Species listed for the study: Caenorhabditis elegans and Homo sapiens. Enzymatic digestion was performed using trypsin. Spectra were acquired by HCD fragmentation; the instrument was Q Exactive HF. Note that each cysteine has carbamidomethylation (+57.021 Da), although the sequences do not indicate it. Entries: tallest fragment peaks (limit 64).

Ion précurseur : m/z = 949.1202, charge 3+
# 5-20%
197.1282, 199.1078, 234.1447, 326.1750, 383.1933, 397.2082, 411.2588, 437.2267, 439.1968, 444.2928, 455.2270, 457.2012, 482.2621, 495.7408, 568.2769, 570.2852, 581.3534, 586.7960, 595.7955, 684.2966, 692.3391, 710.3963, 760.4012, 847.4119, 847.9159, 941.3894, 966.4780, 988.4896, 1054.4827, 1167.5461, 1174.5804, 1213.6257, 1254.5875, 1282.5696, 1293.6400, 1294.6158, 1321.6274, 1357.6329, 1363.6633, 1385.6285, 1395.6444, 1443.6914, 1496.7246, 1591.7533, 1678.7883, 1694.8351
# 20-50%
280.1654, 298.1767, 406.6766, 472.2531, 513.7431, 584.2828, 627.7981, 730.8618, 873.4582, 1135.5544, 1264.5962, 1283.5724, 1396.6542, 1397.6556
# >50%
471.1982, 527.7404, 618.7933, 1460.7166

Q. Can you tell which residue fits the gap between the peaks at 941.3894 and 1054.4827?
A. The peaks are 113.0933 apart, matching leucine or isoleucine (L/I) with residue mass 113.0841.

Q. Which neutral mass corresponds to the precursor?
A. Taking the proton mass 1.00728 off the m/z and then multiplying by 3 gives 2844.339 Da.

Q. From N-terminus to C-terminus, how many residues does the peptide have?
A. Length: 23 residues.

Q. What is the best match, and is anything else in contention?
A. M(ox)NREHQELLSMPVEFDYEHGLVR
Assignment confidence: very high
Competing matches: n/a

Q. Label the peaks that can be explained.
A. 197.1282 [int PV], 406.6766 [b6²⁺], 444.2928 [y4], 471.1982 [b7²⁺], 527.7404 [b8²⁺], 568.2769 [y9²⁺], 581.3534 [y5], 584.2828 [b9²⁺], 618.7933 [b10-H2O²⁺], 627.7981 [b10²⁺], 710.3963 [y6], 730.8618 [y12²⁺], 873.4582 [y7], 941.3894 [b7], 988.4896 [y8], 1054.4827 [b8], 1135.5544 [y9], 1254.5875 [b10], 1264.5962 [y10], 1321.6274 [b11-CH4SO], 1357.6329 [a11], 1363.6633 [y11], 1385.6285 [b11], 1443.6914 [y12-NH3], 1460.7166 [y12], 1591.7533 [y13], 1678.7883 [y14]